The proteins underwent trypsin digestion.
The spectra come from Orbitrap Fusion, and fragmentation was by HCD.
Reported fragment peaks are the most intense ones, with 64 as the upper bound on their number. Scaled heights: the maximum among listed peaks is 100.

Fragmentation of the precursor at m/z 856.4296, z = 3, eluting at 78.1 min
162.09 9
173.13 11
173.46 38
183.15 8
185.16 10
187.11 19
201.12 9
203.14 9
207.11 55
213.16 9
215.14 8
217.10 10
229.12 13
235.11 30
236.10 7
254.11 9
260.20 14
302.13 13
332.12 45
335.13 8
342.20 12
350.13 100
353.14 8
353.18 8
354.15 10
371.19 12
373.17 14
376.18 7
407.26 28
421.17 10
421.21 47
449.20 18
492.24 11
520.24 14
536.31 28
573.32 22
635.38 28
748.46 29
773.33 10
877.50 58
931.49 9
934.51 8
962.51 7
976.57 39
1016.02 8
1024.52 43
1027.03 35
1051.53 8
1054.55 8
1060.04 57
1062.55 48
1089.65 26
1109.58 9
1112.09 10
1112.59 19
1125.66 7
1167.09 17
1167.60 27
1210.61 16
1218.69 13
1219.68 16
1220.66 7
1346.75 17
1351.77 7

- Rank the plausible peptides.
  FSDVAGEEEEKQELVEIVEFLK
How sure: 99%

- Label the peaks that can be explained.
  int LV-CO (185.16), int VE-CO (201.12), a2 (207.11), int LV (213.16), b2-H2O (217.10), int VE (229.12), b2 (235.11), y2 (260.20), int SDV (302.13), b3-H2O (332.12), int ELV (342.20), b3 (350.13), int QEL-H2O (353.18), int QEL (371.19), int SDVA (373.17), int VEF (376.18), y3 (407.26), a4 (421.21), b4 (449.20), a5 (492.24), b5 (520.24), y4 (536.31), y5 (635.38), y6 (748.46), y7 (877.50), y15 2+ (931.49), y8 (976.57), y17-NH3 2+ (1016.02), y17 2+ (1024.52), y18-NH3 2+ (1051.53), y18 2+ (1060.04), y9 (1089.65), y19 2+ (1109.58), y20 2+ (1167.09), y20 2+ iso1 (1167.60), y21 2+ (1210.61), y10 (1218.69), y11 (1346.75)